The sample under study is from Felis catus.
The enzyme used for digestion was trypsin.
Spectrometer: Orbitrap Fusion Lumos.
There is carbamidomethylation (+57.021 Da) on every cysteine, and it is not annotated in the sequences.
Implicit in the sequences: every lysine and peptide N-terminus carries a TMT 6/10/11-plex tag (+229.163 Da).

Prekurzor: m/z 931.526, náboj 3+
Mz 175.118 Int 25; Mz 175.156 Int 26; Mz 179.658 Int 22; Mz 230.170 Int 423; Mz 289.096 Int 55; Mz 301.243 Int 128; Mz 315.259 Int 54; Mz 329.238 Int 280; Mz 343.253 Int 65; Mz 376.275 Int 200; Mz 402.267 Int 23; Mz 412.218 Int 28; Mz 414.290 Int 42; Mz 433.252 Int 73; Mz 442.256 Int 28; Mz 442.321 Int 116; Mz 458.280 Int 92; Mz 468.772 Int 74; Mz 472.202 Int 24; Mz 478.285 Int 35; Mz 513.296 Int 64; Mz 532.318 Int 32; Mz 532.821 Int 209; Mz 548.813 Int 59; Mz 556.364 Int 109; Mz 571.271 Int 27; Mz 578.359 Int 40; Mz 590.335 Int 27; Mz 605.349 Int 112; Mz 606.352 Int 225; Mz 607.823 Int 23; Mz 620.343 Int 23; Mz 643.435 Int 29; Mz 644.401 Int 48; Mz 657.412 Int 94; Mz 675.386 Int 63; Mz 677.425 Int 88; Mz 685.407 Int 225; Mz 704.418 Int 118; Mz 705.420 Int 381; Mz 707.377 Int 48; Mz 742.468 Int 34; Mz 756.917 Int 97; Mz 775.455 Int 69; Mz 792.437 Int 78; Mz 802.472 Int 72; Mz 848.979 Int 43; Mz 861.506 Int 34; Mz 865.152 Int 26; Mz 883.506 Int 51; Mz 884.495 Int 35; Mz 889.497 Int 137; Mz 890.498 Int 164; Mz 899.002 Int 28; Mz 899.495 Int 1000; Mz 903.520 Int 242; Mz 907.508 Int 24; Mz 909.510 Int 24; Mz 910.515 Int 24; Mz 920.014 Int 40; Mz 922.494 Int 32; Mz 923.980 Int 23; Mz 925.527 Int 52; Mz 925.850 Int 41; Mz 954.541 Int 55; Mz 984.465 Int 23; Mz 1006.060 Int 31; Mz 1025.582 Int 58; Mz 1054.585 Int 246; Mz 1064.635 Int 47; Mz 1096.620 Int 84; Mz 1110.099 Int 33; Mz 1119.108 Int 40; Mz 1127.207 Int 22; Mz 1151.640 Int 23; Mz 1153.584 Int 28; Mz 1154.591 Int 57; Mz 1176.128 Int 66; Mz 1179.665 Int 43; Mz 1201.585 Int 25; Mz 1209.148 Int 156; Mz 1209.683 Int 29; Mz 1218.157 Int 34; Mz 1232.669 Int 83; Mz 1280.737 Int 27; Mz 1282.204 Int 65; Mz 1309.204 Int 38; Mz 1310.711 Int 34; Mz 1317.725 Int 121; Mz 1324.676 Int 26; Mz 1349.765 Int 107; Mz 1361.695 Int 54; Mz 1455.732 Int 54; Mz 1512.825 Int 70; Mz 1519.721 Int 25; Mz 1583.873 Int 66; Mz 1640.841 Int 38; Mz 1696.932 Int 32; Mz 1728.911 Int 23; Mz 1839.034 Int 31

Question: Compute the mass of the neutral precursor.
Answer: Applying (m/z − 1.00728) × 3 yields 2791.556 Da.

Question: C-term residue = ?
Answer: That is lysine (K).

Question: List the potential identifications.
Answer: VINEPTAAALAYGLDKSEDK
Match probability: 99%

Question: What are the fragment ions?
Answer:
376.28: y(1)
620.34: y(3)
707.38: y(4)
1064.64: y(5)
532.82: y(5)^2
1179.67: y(6)
590.34: y(6)^2
1349.77: y(8)
675.39: y(8)^2
1512.83: y(9)
756.92: y(9)^2
1583.87: y(10)
792.44: y(10)^2
848.98: y(11)^2
884.50: y(12)^2
1839.03: y(13)
920.01: y(13)^2
1006.06: y(15)^2
1054.59: y(16)^2
1119.11: y(17)^2
1176.13: y(18)^2
1232.67: y(19)^2
329.24: b(1)
442.32: b(2)
556.36: b(3)
685.41: b(4)
883.51: b(6)
954.54: b(7)
1025.58: b(8)
1096.62: b(9)
1280.74: b(11)
1151.64: b(18)^2
1209.15: b(19)^2
1110.10: y(17)-H2O^2
301.24: a(1)
657.41: a(4)
925.53: prec-H2O^3
925.85: prec-NH3^3
412.22: internal PTAAA
230.17: whole tag

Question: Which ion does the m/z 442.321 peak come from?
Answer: The ion b(2) gives the peak at m/z 442.321; it corresponds to the first 2 residues (VI), charge 1+.

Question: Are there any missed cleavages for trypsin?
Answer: Yes, 1; the enzyme did not cut after K16.